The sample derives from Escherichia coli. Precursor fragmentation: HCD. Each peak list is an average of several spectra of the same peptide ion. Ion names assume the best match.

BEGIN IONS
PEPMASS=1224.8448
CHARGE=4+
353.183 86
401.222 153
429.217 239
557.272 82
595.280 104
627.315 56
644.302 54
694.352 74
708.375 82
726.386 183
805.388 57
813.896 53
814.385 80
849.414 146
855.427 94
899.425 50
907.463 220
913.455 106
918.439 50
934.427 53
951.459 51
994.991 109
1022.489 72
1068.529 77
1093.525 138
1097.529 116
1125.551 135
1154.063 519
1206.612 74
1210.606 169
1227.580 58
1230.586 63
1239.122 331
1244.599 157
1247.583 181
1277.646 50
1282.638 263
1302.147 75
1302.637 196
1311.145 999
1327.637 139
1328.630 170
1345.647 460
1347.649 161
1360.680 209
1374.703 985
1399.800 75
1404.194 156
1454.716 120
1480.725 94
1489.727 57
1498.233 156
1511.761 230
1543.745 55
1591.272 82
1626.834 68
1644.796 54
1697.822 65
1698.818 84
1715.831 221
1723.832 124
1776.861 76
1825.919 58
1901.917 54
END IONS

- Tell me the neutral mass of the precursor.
  Taking the proton mass 1.00728 off the m/z and then multiplying by 4 gives 4895.350 Da.

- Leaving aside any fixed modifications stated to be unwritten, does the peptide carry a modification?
  Negative.

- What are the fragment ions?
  [(595.280, "y5+"), (694.352, "y6+ +V"), (907.463, "y8+ +NV"), (1022.489, "y9+ +D"), (1093.525, "y10+ +A"), (1206.612, "y11+ +L"), (1277.646, "y12+ +A"), (1374.703, "y13+ +P"), (1511.761, "y14+ +H"), (1825.919, "y17+ +SNL"), (913.455, "y17++"), (994.991, "y18++ +Y"), (1068.529, "y19++ +F"), (1125.551, "y20++ +N"), (1154.063, "y21++ +G"), (1210.606, "y22++ +I"), (1239.122, "y23++ +G"), (1282.638, "y24++ +S"), (1311.145, "y25++ +G"), (1360.680, "y26++ +V"), (1404.194, "y27++ +S"), (1454.716, "y28++ +T"), (1498.233, "y29++ +S"), (1591.272, "y30++ +W"), (429.217, "b4+"), (627.315, "b6+ +PT"), (726.386, "b7+ +V"), (855.427, "b8+ +E"), (1097.529, "b10+ +NQ"), (1244.599, "b11+ +F"), (1345.647, "b12+ +T"), (1543.745, "b14+ +PT"), (1644.796, "b15+ +T"), (1715.831, "b16+ +A"), (1901.917, "b17+ +W"), (1302.147, "y25-H2O++"), (1302.637, "y25-NH3++"), (1489.727, "y29-NH3++"), (708.375, "b7-H2O+"), (951.459, "b9-H2O+"), (1227.580, "b11-NH3+"), (1327.637, "b12-H2O+"), (1328.630, "b12-NH3+"), (1697.822, "b16-H2O+"), (1698.818, "b16-NH3+"), (401.222, "a4+"), (557.272, "internal-PTTAW"), (644.302, "internal-PTTAWS")]

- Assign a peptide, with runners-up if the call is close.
  MSPLPTVENQFTPTTAWSTSVGSGIGNFYSNLHPALADNVVYAADR
Chance of being right: 99%